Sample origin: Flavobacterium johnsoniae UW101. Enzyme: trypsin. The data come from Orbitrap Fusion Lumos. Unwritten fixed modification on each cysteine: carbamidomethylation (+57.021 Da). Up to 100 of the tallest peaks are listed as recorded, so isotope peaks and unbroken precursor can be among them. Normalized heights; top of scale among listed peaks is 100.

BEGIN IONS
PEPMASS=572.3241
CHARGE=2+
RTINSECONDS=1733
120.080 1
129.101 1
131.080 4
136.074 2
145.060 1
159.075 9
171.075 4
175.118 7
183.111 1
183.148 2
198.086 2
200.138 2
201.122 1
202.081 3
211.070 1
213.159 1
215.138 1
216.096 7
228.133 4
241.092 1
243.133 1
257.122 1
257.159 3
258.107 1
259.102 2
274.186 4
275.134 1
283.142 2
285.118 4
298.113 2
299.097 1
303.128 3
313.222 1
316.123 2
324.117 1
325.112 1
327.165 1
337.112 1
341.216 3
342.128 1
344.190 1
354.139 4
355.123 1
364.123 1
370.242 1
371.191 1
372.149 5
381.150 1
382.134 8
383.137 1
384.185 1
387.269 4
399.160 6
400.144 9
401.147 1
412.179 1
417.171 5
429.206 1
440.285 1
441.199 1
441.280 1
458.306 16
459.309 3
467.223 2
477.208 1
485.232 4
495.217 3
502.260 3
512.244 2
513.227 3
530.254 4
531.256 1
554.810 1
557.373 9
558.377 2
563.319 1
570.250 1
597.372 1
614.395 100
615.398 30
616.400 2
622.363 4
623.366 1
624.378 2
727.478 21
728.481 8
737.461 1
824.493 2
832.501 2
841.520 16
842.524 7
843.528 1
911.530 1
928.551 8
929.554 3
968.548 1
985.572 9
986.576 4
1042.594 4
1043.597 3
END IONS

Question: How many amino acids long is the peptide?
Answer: 12 residues.

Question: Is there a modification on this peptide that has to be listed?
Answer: No, none.

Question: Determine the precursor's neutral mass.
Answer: Applying (m/z − 1.00728) × 2 yields 1142.634 Da.

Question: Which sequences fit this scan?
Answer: TGGSNIGVAIVR
Confidence in the match: secure, 99%
Other possibilities: none

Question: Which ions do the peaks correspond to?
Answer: 131.080 a2, 145.060 int(GS), 159.075 b2, 175.118 y1, 198.086 b3-H2O, 200.138 int(NI-CO), 202.081 int(SN), 213.159 int(IV), 216.096 b3, 228.133 int(NI), 241.092 int(GSN-H2O), 257.159 y2-NH3, 259.102 int(GSN), 274.186 y2, 275.134 a4, 285.118 b4-H2O, 303.128 b4, 316.123 int(GGSN), 341.216 int(IGVA), 370.242 y3-NH3, 387.269 y3, 399.160 b5-H2O, 400.144 b5-NH3, 401.147 b5-NH3 13C, 417.171 b5, 441.280 y4-NH3, 458.306 y4, 459.309 y4 13C, 502.260 a6, 512.244 b6-H2O, 513.227 b6-NH3, 530.254 b6, 531.256 b6 13C, 557.373 y5, 558.377 y5 13C, 563.319 prec-H2O++, 570.250 b7-NH3, 597.372 y6-NH3, 614.395 y6, 615.398 y6 13C, 616.400 y6 13C2, 727.478 y7, 728.481 y7 13C, 824.493 y8-NH3, 841.520 y8, 842.524 y8 13C, 843.528 y8 13C2, 911.530 y9-NH3, 928.551 y9, 929.554 y9 13C, 968.548 y10-NH3, 985.572 y10, 986.576 y10 13C, 1042.594 y11, 1043.597 y11 13C